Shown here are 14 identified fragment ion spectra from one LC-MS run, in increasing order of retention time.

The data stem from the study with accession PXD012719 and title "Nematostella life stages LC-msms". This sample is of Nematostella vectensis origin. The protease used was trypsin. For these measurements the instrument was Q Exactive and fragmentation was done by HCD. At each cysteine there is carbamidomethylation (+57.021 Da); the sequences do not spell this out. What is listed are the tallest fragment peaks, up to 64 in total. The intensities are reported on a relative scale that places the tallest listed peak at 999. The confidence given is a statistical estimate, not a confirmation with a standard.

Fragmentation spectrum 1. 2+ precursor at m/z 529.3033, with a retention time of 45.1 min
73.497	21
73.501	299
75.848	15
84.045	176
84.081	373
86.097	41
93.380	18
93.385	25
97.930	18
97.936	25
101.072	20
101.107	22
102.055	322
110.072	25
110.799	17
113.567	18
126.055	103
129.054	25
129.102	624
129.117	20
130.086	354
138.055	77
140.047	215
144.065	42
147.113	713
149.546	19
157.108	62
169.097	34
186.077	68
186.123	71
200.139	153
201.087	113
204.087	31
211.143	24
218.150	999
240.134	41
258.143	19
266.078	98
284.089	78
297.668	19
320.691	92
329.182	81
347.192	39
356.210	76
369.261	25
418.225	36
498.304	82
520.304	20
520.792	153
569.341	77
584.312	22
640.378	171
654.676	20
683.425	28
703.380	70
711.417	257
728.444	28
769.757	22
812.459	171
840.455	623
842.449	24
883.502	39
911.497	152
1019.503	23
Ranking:
* RIVEAAAEAK, 0.99
Modifications: none; Molecular formula: C45H80N14O15; Monoisotopic mass: 1056.5928 Da; Error: -0.7 ppm; Bonds covered: 7 of 9; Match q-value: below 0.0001
Fragment annotation: 147.113 [y1], 218.150 [y2], 347.192 [y3], 418.225 [y4], 369.261 [b3], 498.304 [b4], 569.341 [b5], 640.378 [b6], 320.691 [b6(2+)], 711.417 [b7], 356.210 [b7(2+)], 840.455 [b8], 911.497 [b9], 129.102 [y1-H2O], 130.086 [y1-NH3], 200.139 [y2-H2O], 329.182 [y3-H2O], 812.459 [a8], 883.502 [a9], 520.792 [prec-NH3(2+)], 201.087 [internal-EA], 84.045 [imm(E-H2O)], 84.081 [imm(K-NH3)], 86.097 [imm(L/I)], 101.107 [imm(K)], 102.055 [imm(E)]

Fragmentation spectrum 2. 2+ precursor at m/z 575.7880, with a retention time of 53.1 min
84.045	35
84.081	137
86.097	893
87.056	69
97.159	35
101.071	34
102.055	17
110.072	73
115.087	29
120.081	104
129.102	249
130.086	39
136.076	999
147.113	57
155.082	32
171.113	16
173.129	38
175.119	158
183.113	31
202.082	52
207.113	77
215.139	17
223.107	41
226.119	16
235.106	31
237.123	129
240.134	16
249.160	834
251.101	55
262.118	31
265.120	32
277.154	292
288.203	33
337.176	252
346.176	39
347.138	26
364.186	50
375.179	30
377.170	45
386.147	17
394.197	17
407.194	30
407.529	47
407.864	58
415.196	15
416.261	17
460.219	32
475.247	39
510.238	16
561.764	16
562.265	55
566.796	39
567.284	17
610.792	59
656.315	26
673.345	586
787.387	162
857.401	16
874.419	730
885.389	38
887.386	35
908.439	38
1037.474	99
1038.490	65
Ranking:
* IYSNPCQLR, 0.99
Modifications: only the fixed ones; Molecular formula: C49H79N15O15S; Monoisotopic mass: 1149.5601 Da; Error: +1.2 ppm; Bonds covered: 7 of 8; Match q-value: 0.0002
Fragment annotation: 175.119 [y1], 288.203 [y2], 416.261 [y3], 673.345 [y5], 337.176 [y5(2+)], 787.387 [y6], 394.197 [y6(2+)], 874.419 [y7], 1037.474 [y8], 277.154 [b2], 364.186 [b3], 656.315 [y5-NH3], 857.401 [y7-NH3], 510.238 [y8-H2O(2+)], 346.176 [b3-H2O], 460.219 [b4-H2O], 249.160 [a2], 202.082 [internal-SN], 223.107 [internal-YS-CO], 251.101 [internal-YS], 386.147 [internal-PCQ], 84.045 [imm(Q-NH3)], 86.097 [imm(L/I)], 87.056 [imm(N)], 101.071 [imm(Q)], 136.076 [imm(Y)]

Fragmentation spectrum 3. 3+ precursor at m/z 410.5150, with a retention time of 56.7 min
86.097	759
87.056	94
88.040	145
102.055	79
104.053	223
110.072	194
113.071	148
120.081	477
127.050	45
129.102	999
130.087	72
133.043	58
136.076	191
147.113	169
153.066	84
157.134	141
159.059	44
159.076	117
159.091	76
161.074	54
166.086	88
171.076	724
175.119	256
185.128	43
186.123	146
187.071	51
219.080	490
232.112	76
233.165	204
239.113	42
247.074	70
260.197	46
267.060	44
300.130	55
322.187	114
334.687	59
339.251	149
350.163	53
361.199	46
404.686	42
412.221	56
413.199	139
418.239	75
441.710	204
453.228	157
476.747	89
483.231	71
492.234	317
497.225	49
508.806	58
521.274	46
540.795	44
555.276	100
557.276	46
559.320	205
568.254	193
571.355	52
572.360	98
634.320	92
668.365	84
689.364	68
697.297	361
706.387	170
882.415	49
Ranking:
* DMTGKEDMFR, 0.99
Modifications: none; Molecular formula: C50H80N14O18S2; Monoisotopic mass: 1228.5216 Da; Error: +1.2 ppm; Bonds covered: 8 of 9; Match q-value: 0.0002
Fragment annotation: 175.119 [y1], 322.187 [y2], 453.228 [y3], 568.254 [y4], 697.297 [y5], 413.199 [y6(2+)], 882.415 [y7], 441.710 [y7(2+)], 492.234 [y8(2+)], 247.074 [b2], 404.686 [y6-NH3(2+)], 483.231 [y8-H2O(2+)], 88.040 [a1], 219.080 [a2], 102.055 [imm(E)], 104.053 [imm(M)], 120.081 [imm(F)]

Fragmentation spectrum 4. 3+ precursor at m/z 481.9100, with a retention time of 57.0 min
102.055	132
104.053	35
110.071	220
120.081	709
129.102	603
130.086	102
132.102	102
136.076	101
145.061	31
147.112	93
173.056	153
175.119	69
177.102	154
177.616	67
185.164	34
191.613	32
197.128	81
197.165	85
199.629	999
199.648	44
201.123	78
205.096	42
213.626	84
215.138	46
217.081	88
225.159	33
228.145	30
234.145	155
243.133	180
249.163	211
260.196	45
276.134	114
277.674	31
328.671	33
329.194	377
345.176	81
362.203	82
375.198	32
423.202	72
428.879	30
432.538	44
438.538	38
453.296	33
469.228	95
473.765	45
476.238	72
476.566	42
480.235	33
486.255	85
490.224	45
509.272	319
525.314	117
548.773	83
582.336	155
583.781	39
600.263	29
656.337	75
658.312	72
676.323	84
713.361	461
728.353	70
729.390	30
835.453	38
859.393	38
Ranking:
* KIEDVMKDHSEL, 0.90
Modifications: none; Molecular formula: C61H102N16O22S; Monoisotopic mass: 1442.7075 Da; Error: +0.4 ppm; Bonds covered: 7 of 11; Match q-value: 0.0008
Fragment annotation: 132.102 [y1], 600.263 [y5], 728.353 [y6], 859.393 [y7], 658.312 [y11(2+)], 486.255 [b4], 548.773 [b9(2+)], 243.133 [y2-H2O], 225.159 [b2-NH3], 469.228 [b4-NH3], 583.781 [b10-NH3(2+)], 476.238 [prec-NH3(3+)], 102.055 [imm(E)], 104.053 [imm(M)], 110.071 [imm(H)]

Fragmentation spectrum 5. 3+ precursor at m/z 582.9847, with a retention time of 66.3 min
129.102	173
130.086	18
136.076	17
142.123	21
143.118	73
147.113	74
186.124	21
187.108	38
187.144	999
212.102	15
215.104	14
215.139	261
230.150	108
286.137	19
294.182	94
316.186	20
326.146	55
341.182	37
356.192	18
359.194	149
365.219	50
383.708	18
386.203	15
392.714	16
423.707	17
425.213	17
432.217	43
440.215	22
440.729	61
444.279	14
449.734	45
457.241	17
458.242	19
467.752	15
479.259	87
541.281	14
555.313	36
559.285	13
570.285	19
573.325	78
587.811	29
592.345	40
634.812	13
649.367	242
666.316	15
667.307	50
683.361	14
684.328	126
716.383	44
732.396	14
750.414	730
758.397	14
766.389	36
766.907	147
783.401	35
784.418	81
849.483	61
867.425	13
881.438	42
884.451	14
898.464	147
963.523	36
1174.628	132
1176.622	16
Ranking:
* TLTKEPNNVTGLNAFK, 0.99
Modifications: none; Molecular formula: C77H127N21O25; Monoisotopic mass: 1745.9312 Da; Error: +0.6 ppm; Bonds covered: 13 of 15; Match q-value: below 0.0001
Fragment annotation: 147.113 [y1], 294.182 [y2], 365.219 [y3], 479.259 [y4], 592.345 [y5], 649.367 [y6], 750.414 [y7], 849.483 [y8], 963.523 [y9], 1174.628 [y11], 587.811 [y11(2+)], 716.383 [y13(2+)], 766.907 [y14(2+)], 215.139 [b2], 316.186 [b3], 444.279 [b4], 573.325 [b5], 784.418 [b7], 392.714 [b7(2+)], 898.464 [b8], 449.734 [b8(2+)], 129.102 [y1-H2O], 130.086 [y1-NH3], 732.396 [y7-H2O], 758.397 [y14-NH3(2+)], 555.313 [b5-H2O], 383.708 [b7-H2O(2+)], 881.438 [b8-NH3], 440.729 [b8-H2O(2+)], 541.281 [b10-NH3(2+)], 683.361 [b13-NH3(2+)], 187.144 [a2], 212.102 [internal-PN], 230.150 [internal-TK], 326.146 [internal-PNN], 341.182 [internal-TKE-H2O], 356.192 [internal-GLNA], 359.194 [internal-TKE], 386.203 [internal-TGLN], 425.213 [internal-PNNV]

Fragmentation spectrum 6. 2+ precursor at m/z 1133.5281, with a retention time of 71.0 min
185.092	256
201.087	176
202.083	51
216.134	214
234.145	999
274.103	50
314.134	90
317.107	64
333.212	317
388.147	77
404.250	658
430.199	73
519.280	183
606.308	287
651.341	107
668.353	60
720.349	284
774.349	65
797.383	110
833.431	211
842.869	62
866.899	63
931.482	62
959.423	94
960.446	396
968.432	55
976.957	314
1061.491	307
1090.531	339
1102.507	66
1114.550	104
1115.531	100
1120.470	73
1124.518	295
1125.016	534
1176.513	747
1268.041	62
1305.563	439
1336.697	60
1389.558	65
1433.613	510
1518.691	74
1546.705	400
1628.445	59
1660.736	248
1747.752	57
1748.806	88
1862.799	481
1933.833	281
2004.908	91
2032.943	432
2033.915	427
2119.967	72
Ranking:
* [Acetyl]-AAEPTREYTDEQLNSDAVSK, 0.99
Modifications: acetylation on the N-terminus; Molecular formula: C94H148N26O39; Monoisotopic mass: 2265.0397 Da; Error: +0.9 ppm; Bonds covered: 15 of 19; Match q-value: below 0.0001
Fragment annotation: 234.145 [y2], 333.212 [y3], 404.250 [y4], 519.280 [y5], 606.308 [y6], 720.349 [y7], 833.431 [y8], 1090.531 [y10], 976.957 [y17(2+)], 185.092 [b2], 314.134 [b3], 797.383 [b7], 960.446 [b8], 1061.491 [b9], 1176.513 [b10], 1305.563 [b11], 1433.613 [b12], 1546.705 [b13], 1660.736 [b14], 1747.752 [b15], 1862.799 [b16], 1933.833 [b17], 2032.943 [b18], 2119.967 [b19], 216.134 [y2-H2O], 968.432 [y17-NH3(2+)], 2004.908 [a18], 1124.518 [prec-H2O(2+)], 1125.016 [prec-NH3(2+)], 201.087 [internal-AE], 202.083 [internal-NS], 274.103 [internal-SDA], 317.107 [internal-NSD], 388.147 [internal-NSDA]

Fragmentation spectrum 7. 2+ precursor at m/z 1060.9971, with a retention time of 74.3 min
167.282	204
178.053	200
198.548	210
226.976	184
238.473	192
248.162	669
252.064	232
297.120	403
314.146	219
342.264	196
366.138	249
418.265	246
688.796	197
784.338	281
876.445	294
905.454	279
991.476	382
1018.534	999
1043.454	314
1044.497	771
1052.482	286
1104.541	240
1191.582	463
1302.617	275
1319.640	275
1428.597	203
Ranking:
* QNASSWQQSLDNQSEAVTK, 0.90
Modifications: none; Molecular formula: C87H137N27O35; Monoisotopic mass: 2119.9770 Da; Error: +1.2 ppm; Bonds covered: 8 of 18; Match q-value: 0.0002
Fragment annotation: 248.162 [y2], 418.265 [y4], 876.445 [y8], 991.476 [y9], 1104.541 [y10], 1191.582 [y11], 1319.640 [y12], 314.146 [b3], 1302.617 [y12-NH3], 297.120 [b3-NH3], 784.338 [b7-H2O], 1052.482 [prec-NH3(2+)]

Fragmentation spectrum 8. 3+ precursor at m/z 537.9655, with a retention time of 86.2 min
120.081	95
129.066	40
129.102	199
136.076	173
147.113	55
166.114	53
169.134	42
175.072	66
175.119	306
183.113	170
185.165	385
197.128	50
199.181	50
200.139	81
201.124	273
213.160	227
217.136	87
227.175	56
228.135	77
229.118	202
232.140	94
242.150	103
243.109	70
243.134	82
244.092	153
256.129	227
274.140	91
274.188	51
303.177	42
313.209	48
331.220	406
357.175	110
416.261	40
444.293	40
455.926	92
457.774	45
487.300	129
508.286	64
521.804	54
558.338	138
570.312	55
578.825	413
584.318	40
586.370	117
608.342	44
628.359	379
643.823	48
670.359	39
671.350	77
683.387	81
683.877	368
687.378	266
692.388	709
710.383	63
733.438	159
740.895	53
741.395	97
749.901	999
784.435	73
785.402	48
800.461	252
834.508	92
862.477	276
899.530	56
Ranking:
* IDQVNQLLELDRR, 0.99
Modifications: none; Molecular formula: C68H118N22O23; Monoisotopic mass: 1610.8740 Da; Error: +0.4 ppm; Bonds covered: 8 of 12; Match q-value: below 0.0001
Fragment annotation: 175.119 [y1], 331.220 [y2], 166.114 [y2(2+)], 457.774 [y7(2+)], 521.804 [y8(2+)], 578.825 [y9(2+)], 628.359 [y10(2+)], 692.388 [y11(2+)], 749.901 [y12(2+)], 229.118 [b2], 357.175 [b3], 313.209 [y2-H2O], 670.359 [y5-H2O], 671.350 [y5-NH3], 784.435 [y6-NH3], 570.312 [y9-NH3(2+)], 683.387 [y11-H2O(2+)], 683.877 [y11-NH3(2+)], 740.895 [y12-H2O(2+)], 741.395 [y12-NH3(2+)], 710.383 [b12-H2O(2+)], 201.124 [a2], 199.181 [internal-LL-CO], 200.139 [internal-QV-CO], 227.175 [internal-LL], 228.135 [internal-QV], 242.150 [internal-QL], 243.109 [internal-NQ], 243.134 [internal-LE], 244.092 [internal-DQ]

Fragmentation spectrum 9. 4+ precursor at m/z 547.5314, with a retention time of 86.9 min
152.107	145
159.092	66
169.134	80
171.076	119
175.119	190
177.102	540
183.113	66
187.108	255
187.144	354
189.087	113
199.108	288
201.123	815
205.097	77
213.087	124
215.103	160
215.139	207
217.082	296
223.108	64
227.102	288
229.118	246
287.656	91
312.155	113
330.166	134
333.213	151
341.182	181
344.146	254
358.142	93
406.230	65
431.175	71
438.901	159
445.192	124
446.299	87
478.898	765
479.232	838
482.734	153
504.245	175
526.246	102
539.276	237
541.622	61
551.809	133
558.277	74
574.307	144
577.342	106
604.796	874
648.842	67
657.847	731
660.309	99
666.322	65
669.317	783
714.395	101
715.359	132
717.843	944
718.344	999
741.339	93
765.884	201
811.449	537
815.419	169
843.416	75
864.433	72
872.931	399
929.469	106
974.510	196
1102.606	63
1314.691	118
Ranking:
* LTDIDVTDPDKYPHMLSVK, 0.99
Modifications: none; Molecular formula: C97H155N23O32S; Monoisotopic mass: 2186.0929 Da; Error: +1.6 ppm; Bonds covered: 14 of 18; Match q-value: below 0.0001
Fragment annotation: 333.213 [y3], 446.299 [y4], 577.342 [y5], 714.395 [y6], 811.449 [y7], 406.230 [y7(2+)], 974.510 [y8], 1102.606 [y9], 551.809 [y9(2+)], 1314.691 [y11], 657.847 [y11(2+)], 438.901 [y11(3+)], 715.359 [y12(2+)], 765.884 [y13(2+)], 815.419 [y14(2+)], 872.931 [y15(2+)], 929.469 [y16(2+)], 215.139 [b2], 330.166 [b3], 558.277 [b5], 648.842 [y11-H2O(2+)], 312.155 [b3-H2O], 187.144 [a2], 341.182 [internal-PDK], 344.146 [internal-DID], 431.175 [internal-DVTD], 445.192 [internal-TDID], 504.245 [internal-PDKY]

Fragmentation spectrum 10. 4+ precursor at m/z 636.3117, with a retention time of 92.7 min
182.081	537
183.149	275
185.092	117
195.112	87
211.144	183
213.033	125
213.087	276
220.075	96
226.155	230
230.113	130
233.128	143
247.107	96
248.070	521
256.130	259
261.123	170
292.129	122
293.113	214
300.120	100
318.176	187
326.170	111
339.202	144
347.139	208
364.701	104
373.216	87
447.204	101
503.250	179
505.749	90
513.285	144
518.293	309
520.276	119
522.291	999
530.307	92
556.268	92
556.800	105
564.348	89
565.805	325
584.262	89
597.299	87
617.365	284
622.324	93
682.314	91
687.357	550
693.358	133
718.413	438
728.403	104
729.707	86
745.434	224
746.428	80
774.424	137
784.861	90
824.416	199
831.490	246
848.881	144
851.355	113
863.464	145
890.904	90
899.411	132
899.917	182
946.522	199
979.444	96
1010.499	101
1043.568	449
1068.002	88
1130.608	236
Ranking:
* SCVYGHFKPGFTWETPKPLQY, 0.90
Modifications: only the fixed ones; Molecular formula: C121H168N28O31S; Monoisotopic mass: 2541.2151 Da; Error: +1.0 ppm; Bonds covered: 8 of 20; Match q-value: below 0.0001
Fragment annotation: 182.081 [y1], 520.276 [y4], 373.216 [y6(2+)], 248.070 [b2], 347.139 [b3], 851.355 [b7], 979.444 [b8], 848.881 [b14(2+)], 899.411 [b15(2+)], 292.129 [y2-H2O], 293.113 [y2-NH3], 503.250 [y4-NH3], 728.403 [y6-NH3], 364.701 [y6-NH3(2+)], 682.314 [b12-H2O(2+)], 890.904 [b15-NH3(2+)], 220.075 [a2], 339.202 [internal-PLQ], 564.348 [internal-PKPLQ], 899.917 [b15(2+)+i]

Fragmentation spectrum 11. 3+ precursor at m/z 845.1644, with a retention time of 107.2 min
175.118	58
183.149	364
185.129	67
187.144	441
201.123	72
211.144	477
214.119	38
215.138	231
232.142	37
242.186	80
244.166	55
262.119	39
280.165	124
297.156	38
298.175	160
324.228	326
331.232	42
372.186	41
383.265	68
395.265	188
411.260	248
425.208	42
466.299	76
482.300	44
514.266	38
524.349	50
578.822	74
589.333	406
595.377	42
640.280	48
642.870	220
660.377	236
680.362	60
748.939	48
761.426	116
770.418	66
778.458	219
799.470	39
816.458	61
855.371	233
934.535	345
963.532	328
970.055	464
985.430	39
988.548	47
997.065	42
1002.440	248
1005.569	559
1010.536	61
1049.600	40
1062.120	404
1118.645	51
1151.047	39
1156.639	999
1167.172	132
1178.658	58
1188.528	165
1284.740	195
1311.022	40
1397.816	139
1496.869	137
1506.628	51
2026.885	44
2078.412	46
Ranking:
* ISPLLAAGNTVVLKPAQVTPMTALK, 0.99
Modifications: none; Molecular formula: C115H201N29O32S; Monoisotopic mass: 2532.4713 Da; Error: +0.0 ppm; Bonds covered: 14 of 24; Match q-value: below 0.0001
Fragment annotation: 331.232 [y3], 660.377 [y6], 761.426 [y7], 988.548 [y9], 1156.639 [y11], 578.822 [y11(2+)], 1284.740 [y12], 642.870 [y12(2+)], 1397.816 [y13], 1496.869 [y14], 748.939 [y14(2+)], 934.535 [y18(2+)], 970.055 [y19(2+)], 1005.569 [y20(2+)], 1062.120 [y21(2+)], 1118.645 [y22(2+)], 1167.172 [y23(2+)], 778.458 [y23(3+)], 201.123 [b2], 298.175 [b3], 411.260 [b4], 524.349 [b5], 595.377 [b6], 242.186 [y2-H2O], 997.065 [y20-NH3(2+)], 280.165 [b3-H2O], 383.265 [a4], 183.149 [internal-PL-CO], 185.129 [internal-LA], 211.144 [internal-PL], 297.156 [internal-PAQ], 324.228 [internal-PLL], 372.186 [internal-GNTV], 395.265 [internal-PLLA], 466.299 [internal-PLLAA], 514.266 [internal-PMTAL]

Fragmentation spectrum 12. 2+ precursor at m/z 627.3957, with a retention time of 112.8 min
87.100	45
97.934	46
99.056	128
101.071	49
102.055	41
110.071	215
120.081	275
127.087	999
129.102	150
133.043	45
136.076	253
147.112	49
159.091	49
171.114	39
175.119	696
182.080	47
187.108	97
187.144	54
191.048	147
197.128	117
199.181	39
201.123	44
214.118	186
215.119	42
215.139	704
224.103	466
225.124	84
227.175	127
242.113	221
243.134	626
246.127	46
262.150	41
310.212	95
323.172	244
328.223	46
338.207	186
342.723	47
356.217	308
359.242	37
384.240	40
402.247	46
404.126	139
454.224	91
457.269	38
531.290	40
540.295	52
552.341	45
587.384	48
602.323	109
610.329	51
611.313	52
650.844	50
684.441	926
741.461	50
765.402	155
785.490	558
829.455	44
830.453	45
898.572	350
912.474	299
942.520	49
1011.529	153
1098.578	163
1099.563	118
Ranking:
* ELLLTPLVISR, 0.99
Modifications: none; Molecular formula: C58H104N14O16; Monoisotopic mass: 1252.7755 Da; Error: +1.1 ppm; Bonds covered: 7 of 10; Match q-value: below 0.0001
Fragment annotation: 175.119 [y1], 262.150 [y2], 587.384 [y5], 684.441 [y6], 342.723 [y6(2+)], 785.490 [y7], 898.572 [y8], 243.134 [b2], 356.217 [b3], 384.240 [y7-H2O(2+)], 225.124 [b2-H2O], 338.207 [b3-H2O], 552.341 [b5-H2O], 102.055 [a1], 215.139 [a2], 328.223 [a3], 199.181 [internal-LL-CO], 201.123 [internal-IS], 227.175 [internal-LL], 310.212 [internal-PLV]

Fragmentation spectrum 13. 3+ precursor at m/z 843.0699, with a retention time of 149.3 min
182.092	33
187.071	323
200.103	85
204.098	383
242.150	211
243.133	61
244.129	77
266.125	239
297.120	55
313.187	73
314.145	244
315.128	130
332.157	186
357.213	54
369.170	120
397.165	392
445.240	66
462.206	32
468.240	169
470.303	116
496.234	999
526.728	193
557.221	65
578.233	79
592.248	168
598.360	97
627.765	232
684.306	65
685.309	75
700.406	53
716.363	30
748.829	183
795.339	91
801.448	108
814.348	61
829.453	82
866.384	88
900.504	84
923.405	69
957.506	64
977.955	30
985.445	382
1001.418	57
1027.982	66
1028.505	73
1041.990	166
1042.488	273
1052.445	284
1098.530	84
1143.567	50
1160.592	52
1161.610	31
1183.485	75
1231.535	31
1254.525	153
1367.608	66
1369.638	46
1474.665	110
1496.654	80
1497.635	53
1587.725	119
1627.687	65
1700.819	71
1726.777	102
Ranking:
* AGHMVPSDAGEMALEMVKDIIQAN, 0.99
Modifications: none; Molecular formula: C106H175N29O36S3; Monoisotopic mass: 2526.1917 Da; Error: -1.5 ppm; Bonds covered: 17 of 23; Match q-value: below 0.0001
Fragment annotation: 204.098 [y2], 332.157 [y3], 445.240 [y4], 801.448 [y7], 1160.592 [y10], 266.125 [b3], 397.165 [b4], 496.234 [b5], 795.339 [b8], 866.384 [b9], 923.405 [b10], 462.206 [b10(2+)], 1052.445 [b11], 526.728 [b11(2+)], 1183.485 [b12], 592.248 [b12(2+)], 1254.525 [b13], 627.765 [b13(2+)], 1367.608 [b14], 684.306 [b14(2+)], 1496.654 [b15], 748.829 [b15(2+)], 1627.687 [b16], 814.348 [b16(2+)], 1726.777 [b17], 985.445 [b19(2+)], 1041.990 [b20(2+)], 1098.530 [b21(2+)], 187.071 [y2-NH3], 314.145 [y3-H2O], 315.128 [y3-NH3], 1143.567 [y10-NH3], 369.170 [a4], 468.240 [a5], 200.103 [internal-QA], 242.150 [internal-IQ], 243.133 [internal-LE], 244.129 [internal-KD], 313.187 [internal-IQA], 357.213 [internal-KDI], 557.221 [internal-PSDAGE], 1042.488 [b20(2+)+i]

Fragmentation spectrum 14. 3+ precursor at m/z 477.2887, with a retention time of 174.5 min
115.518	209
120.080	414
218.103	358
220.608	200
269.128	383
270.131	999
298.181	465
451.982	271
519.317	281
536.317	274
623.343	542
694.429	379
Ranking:
* LREVPVLSTLFR, 0.90
Modifications: none; Molecular formula: C66H112N18O17; Monoisotopic mass: 1428.8453 Da; Error: -0.7 ppm; Bonds covered: 4 of 11; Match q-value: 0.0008
Fragment annotation: 536.317 [y4], 623.343 [y5], 298.181 [b5(2+)], 694.429 [b6], 120.080 [imm(F)]